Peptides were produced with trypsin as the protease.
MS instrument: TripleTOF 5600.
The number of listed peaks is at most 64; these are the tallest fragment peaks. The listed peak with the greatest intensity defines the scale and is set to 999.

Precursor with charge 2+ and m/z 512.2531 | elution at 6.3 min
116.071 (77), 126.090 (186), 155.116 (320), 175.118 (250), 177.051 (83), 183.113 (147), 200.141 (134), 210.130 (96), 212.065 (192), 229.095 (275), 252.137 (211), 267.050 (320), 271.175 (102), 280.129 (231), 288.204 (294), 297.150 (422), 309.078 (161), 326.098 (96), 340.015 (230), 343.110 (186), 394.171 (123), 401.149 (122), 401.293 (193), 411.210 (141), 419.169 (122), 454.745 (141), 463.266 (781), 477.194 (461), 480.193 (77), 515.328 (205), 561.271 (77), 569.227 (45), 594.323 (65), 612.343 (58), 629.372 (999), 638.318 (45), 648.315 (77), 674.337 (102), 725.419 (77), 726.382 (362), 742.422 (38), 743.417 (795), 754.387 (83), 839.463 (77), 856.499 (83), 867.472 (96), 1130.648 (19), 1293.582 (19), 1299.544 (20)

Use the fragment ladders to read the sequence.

The precursor has m/z 512.2531 and charge 2+, which gives a neutral mass of 1022.492 Da.

y series (read from the C-terminus; start 19.018, water plus a proton):
y1 175.118: +156.100 = R
y2 288.204: +113.086 = L/I
y3 401.293: +113.089 = L/I
y4 515.328: +114.035 = N
y5 629.372: +114.044 = N
y6 743.417: +114.045 = N
y7 856.499: +113.082 = L/I
Remaining mass between the last y ion and MH+: 167.00 = S(+79.97)

The spectrum is assigned to S(+79.97)LNNNLLR, calculated mass 1022.491 Da. The mass differences alone cannot distinguish L from I.

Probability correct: 0.99
Assigned peaks:
175.118 y1
288.204 y2
401.293 y3
515.328 y4
629.372 y5
743.417 y6
856.499 y7
271.175 y2-NH3
612.343 y5-NH3
726.382 y6-NH3
839.463 y7-NH3
183.113 b2-H3PO4
297.150 b3-H3PO4
638.318 b6-H3PO4
463.266 prec-H3PO4 2+
229.095 int. NN